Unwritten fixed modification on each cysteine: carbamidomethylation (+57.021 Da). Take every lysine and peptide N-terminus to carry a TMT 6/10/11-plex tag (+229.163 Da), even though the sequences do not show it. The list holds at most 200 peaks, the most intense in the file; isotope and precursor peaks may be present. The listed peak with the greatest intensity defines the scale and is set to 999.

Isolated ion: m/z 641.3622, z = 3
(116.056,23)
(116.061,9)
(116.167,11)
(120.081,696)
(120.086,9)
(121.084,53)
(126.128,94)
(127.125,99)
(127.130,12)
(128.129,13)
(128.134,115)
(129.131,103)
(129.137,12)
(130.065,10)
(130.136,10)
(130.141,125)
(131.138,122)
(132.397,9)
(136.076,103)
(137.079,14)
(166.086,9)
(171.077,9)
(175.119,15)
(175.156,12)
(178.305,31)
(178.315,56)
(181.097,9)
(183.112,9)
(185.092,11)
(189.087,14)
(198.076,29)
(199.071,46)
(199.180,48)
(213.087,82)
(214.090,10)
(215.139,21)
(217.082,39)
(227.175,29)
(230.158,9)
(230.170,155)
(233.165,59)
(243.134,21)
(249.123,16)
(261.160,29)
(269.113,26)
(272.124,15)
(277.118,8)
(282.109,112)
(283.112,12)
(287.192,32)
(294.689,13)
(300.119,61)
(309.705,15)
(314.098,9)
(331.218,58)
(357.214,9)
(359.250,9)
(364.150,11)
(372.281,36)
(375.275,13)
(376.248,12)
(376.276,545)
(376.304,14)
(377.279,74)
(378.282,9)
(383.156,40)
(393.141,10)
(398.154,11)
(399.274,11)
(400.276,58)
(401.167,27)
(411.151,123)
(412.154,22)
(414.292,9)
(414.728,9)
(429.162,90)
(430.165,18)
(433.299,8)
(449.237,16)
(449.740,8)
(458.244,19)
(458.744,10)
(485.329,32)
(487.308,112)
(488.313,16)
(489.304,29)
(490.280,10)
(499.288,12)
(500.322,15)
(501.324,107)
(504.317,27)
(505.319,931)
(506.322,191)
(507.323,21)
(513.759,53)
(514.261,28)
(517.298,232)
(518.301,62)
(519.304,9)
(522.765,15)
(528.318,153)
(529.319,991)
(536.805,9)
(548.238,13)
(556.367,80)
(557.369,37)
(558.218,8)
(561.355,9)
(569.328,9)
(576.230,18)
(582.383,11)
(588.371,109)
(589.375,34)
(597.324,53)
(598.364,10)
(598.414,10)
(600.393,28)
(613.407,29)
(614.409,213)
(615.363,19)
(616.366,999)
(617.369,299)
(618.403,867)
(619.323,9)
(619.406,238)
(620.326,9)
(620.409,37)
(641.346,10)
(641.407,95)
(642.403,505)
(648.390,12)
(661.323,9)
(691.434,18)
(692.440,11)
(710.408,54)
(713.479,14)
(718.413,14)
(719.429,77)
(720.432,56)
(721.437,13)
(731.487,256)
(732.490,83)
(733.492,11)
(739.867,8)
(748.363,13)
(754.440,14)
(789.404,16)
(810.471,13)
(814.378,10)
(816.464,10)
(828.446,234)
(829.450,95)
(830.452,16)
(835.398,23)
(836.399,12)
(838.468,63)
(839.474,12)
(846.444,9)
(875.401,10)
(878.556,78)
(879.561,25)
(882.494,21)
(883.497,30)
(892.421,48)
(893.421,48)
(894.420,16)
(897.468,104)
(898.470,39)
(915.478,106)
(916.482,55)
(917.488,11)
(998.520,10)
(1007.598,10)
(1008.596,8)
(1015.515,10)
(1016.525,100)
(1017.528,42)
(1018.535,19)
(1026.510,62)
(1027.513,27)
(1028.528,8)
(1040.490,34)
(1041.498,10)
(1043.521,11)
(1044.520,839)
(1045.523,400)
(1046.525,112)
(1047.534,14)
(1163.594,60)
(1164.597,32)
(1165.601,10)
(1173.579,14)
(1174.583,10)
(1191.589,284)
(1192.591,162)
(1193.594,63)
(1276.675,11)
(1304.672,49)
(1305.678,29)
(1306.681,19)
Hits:
1. TWVPDSEFLLEK 99%
Mods: only the fixed ones | Formula: C85[13C]8H142N16[15N]2O25 | Error: +2.3 ppm | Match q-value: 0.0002
Assignments: immonium F = 120.081; immonium F+i = 121.084; reporter ion = 126.128; reporter ion = 127.125; reporter ion = 127.130; reporter ion = 128.129; reporter ion = 128.134; reporter ion = 129.131; reporter ion = 129.137; reporter ion = 130.136; reporter ion = 130.141; reporter ion = 131.138; internal PD-CO = 185.092; internal SE-CO = 189.087; internal SE-H2O = 199.071; internal LL-CO = 199.180; internal PD = 213.087; internal PD+i = 214.090; internal LE-CO = 215.139; internal SE = 217.082; internal LL = 227.175; tag ion = 230.170; internal FL-CO = 233.165; internal LE = 243.134; internal EF-CO = 249.123; internal FL = 261.160; internal EF = 277.118; internal PDS-H2O = 282.109; internal PDS-H2O+i = 283.112; internal PDS = 300.119; y3^2 = 309.705; b1 = 331.218; y1-NH3 = 359.250; internal SEF = 364.150; y1 = 376.276; y1+i = 377.279; y1+2i = 378.282; internal PDSE = 429.162; internal PDSE+i = 430.165; y2-H2O = 487.308; y2-H2O+i = 488.313; a2 = 489.304; b2-H2O = 499.288; y2 = 505.319; y2+i = 506.322; y2+2i = 507.323; b2 = 517.298; b2+i = 518.301; b2+2i = 519.304; internal PDSEF = 576.230; a3 = 588.371; a3+i = 589.375; y3-H2O = 600.393; b3 = 616.366; b3+i = 617.369; y3 = 618.403; y3+i = 619.406; y3+2i = 620.409; y4-H2O = 713.479; y4 = 731.487; y4+i = 732.490; y4+2i = 733.492; b5 = 828.446; b5+i = 829.450; b5+2i = 830.452; y5 = 878.556; y5+i = 879.561; b6-H2O = 897.468; b6-H2O+i = 898.470; b6 = 915.478; b6+i = 916.482; b6+2i = 917.488; y6 = 1007.598; y6+i = 1008.596; a7 = 1016.525; a7+i = 1017.528; a7+2i = 1018.535; b7-H2O = 1026.510; b7-H2O+i = 1027.513; b7 = 1044.520; b7+i = 1045.523; b7+2i = 1046.525; b7+3i = 1047.534; a8 = 1163.594; a8+i = 1164.597; a8+2i = 1165.601; b8-H2O = 1173.579; b8-H2O+i = 1174.583; b8 = 1191.589; b8+i = 1192.591; b8+2i = 1193.594; a9 = 1276.675; b9 = 1304.672; b9+i = 1305.678; b9+2i = 1306.681
Looks chimeric with: ALAAYYFGSEEAMIR (3+), giving y1 = 175.119; b2 = 414.292; b3 = 485.329; y4 = 490.280; b4 = 556.367; y5 = 619.323; b5 = 719.429; y6 = 748.363; y7 = 835.398; b6 = 882.494; y8 = 892.421

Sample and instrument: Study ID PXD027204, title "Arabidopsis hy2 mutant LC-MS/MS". The biological source of the sample is Arabidopsis thaliana. Sample details: strain: Col-4; material: seedlings; genotype: wild type; medium: half-strength Murashige and Skoog, 1% sucrose, agar; fraction: 5. The digestion used trypsin. Precursors were fragmented using HCD; instrument: Orbitrap Fusion Lumos.